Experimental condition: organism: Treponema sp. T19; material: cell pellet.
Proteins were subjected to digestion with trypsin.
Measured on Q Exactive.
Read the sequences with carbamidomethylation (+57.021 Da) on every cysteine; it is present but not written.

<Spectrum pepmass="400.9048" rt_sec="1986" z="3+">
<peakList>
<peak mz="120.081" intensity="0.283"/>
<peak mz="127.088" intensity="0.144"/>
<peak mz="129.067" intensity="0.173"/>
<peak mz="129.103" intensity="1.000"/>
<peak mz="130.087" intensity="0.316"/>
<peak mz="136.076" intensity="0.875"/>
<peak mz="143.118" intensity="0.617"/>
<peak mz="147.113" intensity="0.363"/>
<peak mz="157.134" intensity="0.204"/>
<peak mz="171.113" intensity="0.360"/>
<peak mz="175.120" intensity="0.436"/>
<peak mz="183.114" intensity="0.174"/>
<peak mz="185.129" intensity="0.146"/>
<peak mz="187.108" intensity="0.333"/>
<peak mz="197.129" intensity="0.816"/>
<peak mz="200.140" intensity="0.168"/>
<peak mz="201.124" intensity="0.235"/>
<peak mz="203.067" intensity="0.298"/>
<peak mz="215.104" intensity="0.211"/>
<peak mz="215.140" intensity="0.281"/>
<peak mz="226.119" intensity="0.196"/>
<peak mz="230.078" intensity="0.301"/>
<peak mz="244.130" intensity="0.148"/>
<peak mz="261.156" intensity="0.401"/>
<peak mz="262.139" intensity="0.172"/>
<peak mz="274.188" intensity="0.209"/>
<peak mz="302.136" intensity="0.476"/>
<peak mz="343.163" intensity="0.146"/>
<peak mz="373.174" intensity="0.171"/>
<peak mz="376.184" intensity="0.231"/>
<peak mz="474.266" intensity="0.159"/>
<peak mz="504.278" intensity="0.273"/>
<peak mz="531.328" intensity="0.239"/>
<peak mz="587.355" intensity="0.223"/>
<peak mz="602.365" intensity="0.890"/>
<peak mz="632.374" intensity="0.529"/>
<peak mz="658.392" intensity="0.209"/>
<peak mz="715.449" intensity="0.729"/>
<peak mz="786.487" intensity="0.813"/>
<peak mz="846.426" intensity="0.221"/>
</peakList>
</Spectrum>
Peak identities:
147.113,y1
531.328,y4
602.365,y5
715.449,y6
786.487,y7
201.124,b2
129.103,y1-H2O
130.087,y1-NH3
183.114,b2-H2O
302.136,int. SDV
373.174,int. SDVA
Call: ISDVALAEVRK (almost certain, 99%)
Modified residues: none
Chemical formula: C52H93N15O17
Error: +4.3 ppm
Share of listed intensity explained: 38%
Bond coverage: 6 of 10
Order not shown by the fragments: I1-S2, D3-V4, E8-R10